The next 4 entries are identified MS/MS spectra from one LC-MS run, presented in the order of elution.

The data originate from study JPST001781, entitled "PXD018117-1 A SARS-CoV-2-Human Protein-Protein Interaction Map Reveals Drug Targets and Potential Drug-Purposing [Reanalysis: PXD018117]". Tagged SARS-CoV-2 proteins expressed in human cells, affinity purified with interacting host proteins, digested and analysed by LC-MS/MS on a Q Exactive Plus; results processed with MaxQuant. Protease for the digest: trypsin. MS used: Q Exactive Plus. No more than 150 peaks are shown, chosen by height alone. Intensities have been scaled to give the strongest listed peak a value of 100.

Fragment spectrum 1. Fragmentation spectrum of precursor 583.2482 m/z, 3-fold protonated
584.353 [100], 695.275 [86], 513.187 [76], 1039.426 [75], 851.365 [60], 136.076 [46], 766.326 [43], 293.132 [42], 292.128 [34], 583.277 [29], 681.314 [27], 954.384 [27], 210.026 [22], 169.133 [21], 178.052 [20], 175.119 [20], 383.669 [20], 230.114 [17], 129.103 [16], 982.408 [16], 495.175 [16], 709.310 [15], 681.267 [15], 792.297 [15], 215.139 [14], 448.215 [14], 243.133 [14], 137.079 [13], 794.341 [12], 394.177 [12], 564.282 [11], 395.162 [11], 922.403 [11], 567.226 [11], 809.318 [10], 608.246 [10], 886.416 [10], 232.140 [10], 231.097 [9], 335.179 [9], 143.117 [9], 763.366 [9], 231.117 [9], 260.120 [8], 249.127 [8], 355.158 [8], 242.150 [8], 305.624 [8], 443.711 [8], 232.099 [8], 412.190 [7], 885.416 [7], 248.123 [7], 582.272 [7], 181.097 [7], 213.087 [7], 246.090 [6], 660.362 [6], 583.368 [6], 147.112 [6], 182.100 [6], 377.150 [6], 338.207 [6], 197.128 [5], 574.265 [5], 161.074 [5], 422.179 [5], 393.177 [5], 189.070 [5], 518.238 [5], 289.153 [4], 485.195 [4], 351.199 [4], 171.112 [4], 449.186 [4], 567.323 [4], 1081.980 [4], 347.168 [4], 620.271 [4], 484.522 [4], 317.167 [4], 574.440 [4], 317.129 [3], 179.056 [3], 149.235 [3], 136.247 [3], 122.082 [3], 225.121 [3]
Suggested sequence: HGASC[Carbamidomethyl]PVGMGVSC[Carbamidomethyl]SADR (confidence 99%)
Error: -0.5 ppm
Intensity explained: 45%
Residues the ladder does not order: H1-C5, A15-D16
Ions assigned: internal GM-CO (161.074), internal PV-CO (169.133), y1 (175.119), y3++ (181.097), internal GM (189.070), internal PV (197.128), internal GMG (246.090), b6++ (305.624), b7++ (355.158), b8++ (383.669), y4 (448.215), b9++ (449.186), a5 (485.195), b5-H2O (495.175), b5 (513.187), y5 (608.246), a7 (681.314), y6 (695.275), b7 (709.310), b8 (766.326), y7 (794.341), y8 (851.365), b10 (954.384), y9 (982.408), y10 (1039.426)

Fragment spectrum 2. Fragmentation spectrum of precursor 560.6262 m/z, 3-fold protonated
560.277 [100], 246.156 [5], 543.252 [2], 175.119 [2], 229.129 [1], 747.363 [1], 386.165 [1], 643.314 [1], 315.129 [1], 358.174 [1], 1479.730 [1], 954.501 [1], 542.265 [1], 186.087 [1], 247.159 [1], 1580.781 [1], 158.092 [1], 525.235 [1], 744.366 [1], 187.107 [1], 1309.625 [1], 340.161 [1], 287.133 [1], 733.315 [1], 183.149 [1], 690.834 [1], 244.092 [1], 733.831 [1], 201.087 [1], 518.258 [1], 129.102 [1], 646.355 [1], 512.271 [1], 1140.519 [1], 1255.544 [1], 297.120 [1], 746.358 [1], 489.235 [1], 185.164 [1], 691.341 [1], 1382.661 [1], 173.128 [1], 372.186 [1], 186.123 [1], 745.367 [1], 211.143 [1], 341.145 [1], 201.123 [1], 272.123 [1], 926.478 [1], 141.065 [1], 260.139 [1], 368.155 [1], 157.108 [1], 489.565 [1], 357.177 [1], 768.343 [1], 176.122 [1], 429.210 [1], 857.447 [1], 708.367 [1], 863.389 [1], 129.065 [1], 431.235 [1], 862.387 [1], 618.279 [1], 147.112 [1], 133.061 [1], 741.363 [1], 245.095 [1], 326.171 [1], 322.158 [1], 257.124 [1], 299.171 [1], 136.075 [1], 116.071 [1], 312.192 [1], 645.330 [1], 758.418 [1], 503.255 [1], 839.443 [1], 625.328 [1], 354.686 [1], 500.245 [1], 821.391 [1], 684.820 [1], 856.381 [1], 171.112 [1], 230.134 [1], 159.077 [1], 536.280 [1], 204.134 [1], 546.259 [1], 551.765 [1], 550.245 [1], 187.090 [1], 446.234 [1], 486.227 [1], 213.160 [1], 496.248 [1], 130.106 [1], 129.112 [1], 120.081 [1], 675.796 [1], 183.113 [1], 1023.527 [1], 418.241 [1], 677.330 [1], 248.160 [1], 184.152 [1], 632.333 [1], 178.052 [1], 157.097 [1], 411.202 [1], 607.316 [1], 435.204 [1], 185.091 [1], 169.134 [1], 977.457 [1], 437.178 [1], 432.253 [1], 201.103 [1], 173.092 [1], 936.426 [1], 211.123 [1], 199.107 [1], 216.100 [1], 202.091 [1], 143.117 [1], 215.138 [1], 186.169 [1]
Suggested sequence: QGIAPSATPITPDQQR (confidence 99%)
Error: -4.2 ppm
Intensity explained: 5%
Residues the ladder does not order: Q1-G2, A4-P5, S6-A7
Ions assigned: imm R (129.112), y1-H2O (157.108), a2 (158.092), y1 (175.119), y1 isotope (176.122), b2 (186.087), b2 isotope (187.090), b3 (299.171), y5++ (322.158), y3 (431.235), b6-H2O (536.280), y4 (546.259), y11++ (607.316), b7 (625.328), y5 (643.314), b8-H2O (708.367), y6 (744.366), y6 isotope (745.367), y7-H2O (839.443), y7 (857.447), y8 (954.501)

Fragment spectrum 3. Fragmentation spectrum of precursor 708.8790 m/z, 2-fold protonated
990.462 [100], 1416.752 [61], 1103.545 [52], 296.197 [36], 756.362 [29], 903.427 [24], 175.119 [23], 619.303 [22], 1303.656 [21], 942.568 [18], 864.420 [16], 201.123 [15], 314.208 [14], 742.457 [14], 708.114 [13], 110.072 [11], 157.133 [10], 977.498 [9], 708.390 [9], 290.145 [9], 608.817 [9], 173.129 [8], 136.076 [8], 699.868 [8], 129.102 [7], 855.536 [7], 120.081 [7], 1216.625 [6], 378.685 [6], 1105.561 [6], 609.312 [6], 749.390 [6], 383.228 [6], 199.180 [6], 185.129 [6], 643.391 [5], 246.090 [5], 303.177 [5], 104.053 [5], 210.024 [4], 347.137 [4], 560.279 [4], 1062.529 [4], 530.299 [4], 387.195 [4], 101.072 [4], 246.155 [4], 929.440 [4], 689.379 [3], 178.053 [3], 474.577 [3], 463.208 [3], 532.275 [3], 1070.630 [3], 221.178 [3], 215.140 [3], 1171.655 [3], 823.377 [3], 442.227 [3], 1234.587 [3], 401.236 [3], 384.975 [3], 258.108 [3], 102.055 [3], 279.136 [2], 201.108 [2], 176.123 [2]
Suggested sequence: LSIISFHSLEDR (confidence 99%)
Error: +1.8 ppm
Intensity explained: 66%
Residues the ladder does not order: L9-E10
Ions assigned: imm E (102.055), imm H (110.072), imm F (120.081), a2 (173.129), y1 (175.119), y1 isotope (176.123), b2 (201.123), y2 (290.145), b3-H2O (296.197), b3 (314.208), y6++ (378.685), internal SIIS (401.236), y4 (532.275), y10++ (608.817), y5 (619.303), prec-H2O++ (699.868), y6 (756.362), y7 (903.427), y8 (990.462), y9 (1103.545), y10 (1216.625), y11 (1303.656), prec (1416.752)

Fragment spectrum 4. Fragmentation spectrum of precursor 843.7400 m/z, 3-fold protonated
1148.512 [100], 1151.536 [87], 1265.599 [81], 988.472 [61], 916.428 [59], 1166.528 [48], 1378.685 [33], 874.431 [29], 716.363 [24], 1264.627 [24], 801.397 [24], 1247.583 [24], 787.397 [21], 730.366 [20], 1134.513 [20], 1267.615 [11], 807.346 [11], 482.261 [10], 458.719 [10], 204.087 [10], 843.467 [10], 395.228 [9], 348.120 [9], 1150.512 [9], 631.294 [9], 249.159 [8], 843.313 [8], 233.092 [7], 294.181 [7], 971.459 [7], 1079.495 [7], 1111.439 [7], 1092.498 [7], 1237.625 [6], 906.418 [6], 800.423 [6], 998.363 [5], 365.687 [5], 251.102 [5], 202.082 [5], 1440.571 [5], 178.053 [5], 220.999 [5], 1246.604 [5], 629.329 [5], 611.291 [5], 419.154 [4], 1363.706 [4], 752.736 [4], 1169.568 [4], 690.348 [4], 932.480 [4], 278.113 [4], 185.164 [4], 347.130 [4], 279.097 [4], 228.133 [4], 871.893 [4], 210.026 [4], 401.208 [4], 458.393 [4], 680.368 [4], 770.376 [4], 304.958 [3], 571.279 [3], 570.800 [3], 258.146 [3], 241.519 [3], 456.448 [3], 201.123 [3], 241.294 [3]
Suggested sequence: RISNC[Carbamidomethyl]VADYSVLYNSASFSTFK (confidence 99%)
Error: -0.9 ppm
Intensity explained: 79%
Residues the ladder does not order: R1-C5, F21-K22
Ions assigned: internal IS (201.123), internal SN (202.082), internal YS-H2O (233.092), internal YS (251.102), internal YN (278.113), internal DY (279.097), y2 (294.181), b6++ (365.687), y3 (395.228), b7++ (401.208), b8++ (458.719), y4 (482.261), y5 (629.329), b5 (631.294), y6 (716.363), b6 (730.366), y7-NH3 (770.376), y7 (787.397), b7 (801.397), y8 (874.431), b8 (916.428), y9-NH3 (971.459), y9 (988.472), b9 (1079.495), y10-NH3 (1134.513), b10-H2O (1148.512), y10 (1151.536), b10 (1166.528), y11-H2O (1246.604), b11-H2O (1247.583), y11 (1264.627), b11 (1265.599), y12 (1363.706), b12 (1378.685)